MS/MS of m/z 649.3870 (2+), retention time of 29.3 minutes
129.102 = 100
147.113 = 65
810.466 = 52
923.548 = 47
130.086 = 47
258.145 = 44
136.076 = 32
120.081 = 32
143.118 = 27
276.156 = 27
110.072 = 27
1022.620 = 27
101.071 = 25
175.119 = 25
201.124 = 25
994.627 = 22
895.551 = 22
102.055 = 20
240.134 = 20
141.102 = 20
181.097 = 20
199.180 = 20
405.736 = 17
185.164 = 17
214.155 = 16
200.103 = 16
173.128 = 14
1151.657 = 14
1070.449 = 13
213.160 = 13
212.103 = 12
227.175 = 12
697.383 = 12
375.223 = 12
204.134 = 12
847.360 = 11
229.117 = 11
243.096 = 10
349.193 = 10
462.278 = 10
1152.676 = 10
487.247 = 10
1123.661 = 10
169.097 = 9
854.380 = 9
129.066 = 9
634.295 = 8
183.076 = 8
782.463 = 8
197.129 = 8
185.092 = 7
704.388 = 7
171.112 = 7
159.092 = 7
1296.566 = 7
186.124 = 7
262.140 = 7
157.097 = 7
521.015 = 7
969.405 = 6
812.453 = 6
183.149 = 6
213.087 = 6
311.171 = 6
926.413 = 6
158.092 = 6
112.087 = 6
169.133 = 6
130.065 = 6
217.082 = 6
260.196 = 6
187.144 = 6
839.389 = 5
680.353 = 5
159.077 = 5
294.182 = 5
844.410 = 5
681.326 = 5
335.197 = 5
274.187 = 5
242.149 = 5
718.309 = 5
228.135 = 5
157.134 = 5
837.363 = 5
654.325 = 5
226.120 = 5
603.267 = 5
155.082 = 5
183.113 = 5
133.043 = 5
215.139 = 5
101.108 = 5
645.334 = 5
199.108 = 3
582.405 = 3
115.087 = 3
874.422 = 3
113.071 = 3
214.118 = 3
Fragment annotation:
  147.113 y1 +K
  276.156 y2 +E
  375.223 y3 +V
  171.112 b1 +(+57.02)-I
  487.247 b3 +C(+57.02)R
  697.383 b5 +PL
  349.193 b5²⁺
  810.466 b6 +L
  405.736 b6²⁺
  923.548 b7 +I
  462.278 b7²⁺
  1022.620 b8 +V
  1151.657 b9 +E
  129.102 y1-H2O
  130.086 y1-NH3
  258.145 y2-H2O
  680.353 b5-NH3
  143.118 a1
  895.551 a7
  994.627 a8
  1123.661 a9
  101.108 imm K
  102.055 imm E
  112.087 imm R-NH3
  133.043 imm C(cam)
Ranked matches:
- (+57.02)-IC(+57.02)RPLLIVEK	medium

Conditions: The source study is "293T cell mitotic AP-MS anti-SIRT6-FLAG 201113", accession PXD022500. Sampled organism(s): Homo sapiens. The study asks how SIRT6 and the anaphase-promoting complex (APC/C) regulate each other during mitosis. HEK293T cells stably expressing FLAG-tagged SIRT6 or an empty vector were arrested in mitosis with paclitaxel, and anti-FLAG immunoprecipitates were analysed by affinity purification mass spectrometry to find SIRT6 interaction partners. Sample details: strain: HEK293T; material: cells; treatment: paclitaxel (mitotic arrest); time: mitosis; medium: DMEM with 10% fetal bovine serum; extract: anti-FLAG immunoprecipitation, in-gel digest. The protein sample was treated with trypsin for digestion. How were the spectra acquired? On Q Exactive HF, using HCD.